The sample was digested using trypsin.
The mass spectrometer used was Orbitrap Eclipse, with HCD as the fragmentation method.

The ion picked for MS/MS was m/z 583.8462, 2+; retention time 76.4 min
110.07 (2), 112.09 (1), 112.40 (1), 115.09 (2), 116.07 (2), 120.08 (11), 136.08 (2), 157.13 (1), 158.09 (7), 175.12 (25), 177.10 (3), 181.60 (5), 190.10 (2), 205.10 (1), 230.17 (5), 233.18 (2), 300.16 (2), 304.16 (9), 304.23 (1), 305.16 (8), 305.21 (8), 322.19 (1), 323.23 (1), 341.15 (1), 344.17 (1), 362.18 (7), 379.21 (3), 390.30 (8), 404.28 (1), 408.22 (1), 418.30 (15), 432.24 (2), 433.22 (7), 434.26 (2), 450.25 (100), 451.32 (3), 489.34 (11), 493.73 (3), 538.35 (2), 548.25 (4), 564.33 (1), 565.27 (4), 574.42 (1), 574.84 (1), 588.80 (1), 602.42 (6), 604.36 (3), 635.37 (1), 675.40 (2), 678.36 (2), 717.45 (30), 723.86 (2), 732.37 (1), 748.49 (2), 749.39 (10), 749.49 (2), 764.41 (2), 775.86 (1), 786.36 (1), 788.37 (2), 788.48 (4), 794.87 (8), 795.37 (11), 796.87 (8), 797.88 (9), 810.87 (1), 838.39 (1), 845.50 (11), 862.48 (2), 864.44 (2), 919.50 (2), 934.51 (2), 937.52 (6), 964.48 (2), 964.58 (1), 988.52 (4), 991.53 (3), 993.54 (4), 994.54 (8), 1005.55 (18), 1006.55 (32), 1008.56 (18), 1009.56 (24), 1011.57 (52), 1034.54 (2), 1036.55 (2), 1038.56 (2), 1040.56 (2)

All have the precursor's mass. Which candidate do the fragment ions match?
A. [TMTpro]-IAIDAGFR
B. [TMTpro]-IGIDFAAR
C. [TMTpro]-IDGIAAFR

A fits best. The number of matched b and y ions is 13 for A, 3 for B and 5 for C.

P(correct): 0.99
Interpreted peaks: 112.09 = imm. R-NH3; 120.08 = imm. F; 158.09 = y1-NH3; 175.12 = y1; 177.10 = GF-CO internal; 205.10 = GF internal; 300.16 = AID internal; 305.16 = y2-NH3; 305.21 = intact tag; 322.19 = y2; 362.18 = y3-NH3; 379.21 = y3; 390.30 = a1; 418.30 = b1; 432.24 = y4-H2O; 433.22 = y4-NH3; 450.25 = y4; 489.34 = b2; 548.25 = y5-NH3; 565.27 = y5; 574.42 = a3; 574.84 = precursor-H2O++; 602.42 = b3; 678.36 = y6; 717.45 = b4; 732.37 = y7-NH3; 749.39 = y7; 788.48 = b5; 845.50 = b6